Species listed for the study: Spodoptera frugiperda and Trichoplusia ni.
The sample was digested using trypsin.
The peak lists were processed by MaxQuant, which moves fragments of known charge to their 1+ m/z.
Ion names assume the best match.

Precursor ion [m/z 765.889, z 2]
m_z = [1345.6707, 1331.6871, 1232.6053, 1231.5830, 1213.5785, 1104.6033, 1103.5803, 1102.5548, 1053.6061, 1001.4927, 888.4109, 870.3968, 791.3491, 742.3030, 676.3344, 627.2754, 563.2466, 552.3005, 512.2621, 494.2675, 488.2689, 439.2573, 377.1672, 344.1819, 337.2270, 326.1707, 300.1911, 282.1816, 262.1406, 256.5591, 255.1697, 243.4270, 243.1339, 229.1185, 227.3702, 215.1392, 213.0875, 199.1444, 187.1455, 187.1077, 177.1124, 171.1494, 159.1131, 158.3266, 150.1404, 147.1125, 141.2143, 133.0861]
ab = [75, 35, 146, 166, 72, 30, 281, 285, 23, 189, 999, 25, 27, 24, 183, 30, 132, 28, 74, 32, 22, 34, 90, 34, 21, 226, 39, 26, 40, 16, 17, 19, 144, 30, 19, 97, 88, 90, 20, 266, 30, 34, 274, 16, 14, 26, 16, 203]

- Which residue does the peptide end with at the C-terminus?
  It is lysine (K).

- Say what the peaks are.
  147.1125 = y1 +K | 262.1406 = y2 +D | 377.1672 = y3 +D | 563.2466 = y4 +W | 676.3344 = y5 +L | 791.3491 = y6 +D | 888.4109 = y7 +P | 1001.4927 = y8 +L | 1102.5548 = y9 +T | 1231.5830 = y10 +E | 187.1077 = b2 +SV | 300.1911 = b3 +L | 870.3968 = y7-H2O | 1213.5785 = y10-H2O | 282.1816 = b3-H2O | 159.1131 = a2 | 187.1455 = internal TL-CO | 213.0875 = internal PD | 215.1392 = internal TL | 229.1185 = internal DL | 243.1339 = internal LE | 326.1707 = internal LPD | 344.1819 = internal LET | 439.2573 = internal LPDL | 627.2754 = internal PDLWD | 742.3030 = internal PDLWDD

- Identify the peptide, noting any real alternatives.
  SVLETLPDLWDDK
Assignment confidence: 99%

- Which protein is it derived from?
  TATA-binding protein-associated factor 172 (LOC118263995, A0A9R0E8Q2, Spodoptera frugiperda), residues 1843 to 1855; it is shared, with other genes numbering 2.

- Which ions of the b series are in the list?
  b2 and b3.

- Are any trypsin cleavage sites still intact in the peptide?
  No site was missed.